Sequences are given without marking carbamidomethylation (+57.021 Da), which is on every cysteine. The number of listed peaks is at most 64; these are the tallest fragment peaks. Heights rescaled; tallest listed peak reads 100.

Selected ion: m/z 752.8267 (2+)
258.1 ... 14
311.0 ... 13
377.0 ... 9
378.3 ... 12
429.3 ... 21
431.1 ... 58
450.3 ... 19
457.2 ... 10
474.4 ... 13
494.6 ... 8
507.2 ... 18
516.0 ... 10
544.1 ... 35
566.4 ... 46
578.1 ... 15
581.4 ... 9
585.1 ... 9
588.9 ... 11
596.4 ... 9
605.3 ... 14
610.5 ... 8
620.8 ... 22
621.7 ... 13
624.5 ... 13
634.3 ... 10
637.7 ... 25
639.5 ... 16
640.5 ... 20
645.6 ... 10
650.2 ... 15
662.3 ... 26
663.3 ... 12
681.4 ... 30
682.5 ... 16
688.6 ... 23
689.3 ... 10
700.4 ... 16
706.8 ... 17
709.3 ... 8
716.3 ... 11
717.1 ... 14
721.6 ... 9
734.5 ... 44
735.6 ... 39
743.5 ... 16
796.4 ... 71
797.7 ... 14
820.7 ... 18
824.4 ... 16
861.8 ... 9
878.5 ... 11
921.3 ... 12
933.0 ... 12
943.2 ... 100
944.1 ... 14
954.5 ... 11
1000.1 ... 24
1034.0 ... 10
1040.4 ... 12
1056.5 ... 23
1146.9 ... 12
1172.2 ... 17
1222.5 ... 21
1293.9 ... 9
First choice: EGFDLFDDMIM[+15.9949]R (0.85) or EGFDLFDDM[+15.9949]IMR (0.15)
Chemical formula: C65H97N15O22S2 | Calculated mass: 1503.6374 Da | Share of listed intensity explained: 24% | Backbone bonds with an ion: 5 of 11 | Taxon: Acetobacterium wieringae | Observed mass: 1503.639 Da | Order not shown by the fragments: G2-D4, L5-F6, M9-R12
Matched peaks for the leading candidate: {"566.4": "y4", "681.4": "y5", "796.4": "y6", "1056.5": "y8", "688.6": "y11++", "709.3": "b6", "824.4": "b7", "431.1": "b4-H2O", "682.5": "y5 M+1"}

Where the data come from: The study's record names Acetobacterium wieringae and Anaerotignum neopropionicum DSM 3847. Sample details: strain: Acetobacterium wieringae strain JM + Anaerotignum neopropionicum DSM 3847; material: cell pellet; treatment: carbon monoxide with 20 mM acetate; medium: basal medium with 1 mM formate, 0.1 g/L yeast extract, 20 mM acetate, CO/N2/CO2 (50:30:20) headspace; time: day 4; extract: SDS lysate, in-gel trypsin digest; fraction: gel slice 1. The enzyme used for digestion was trypsin. The spectra come from LTQ Orbitrap, and fragmentation was by CID. Fragments were measured at unit resolution, so match them within 0.5 m/z.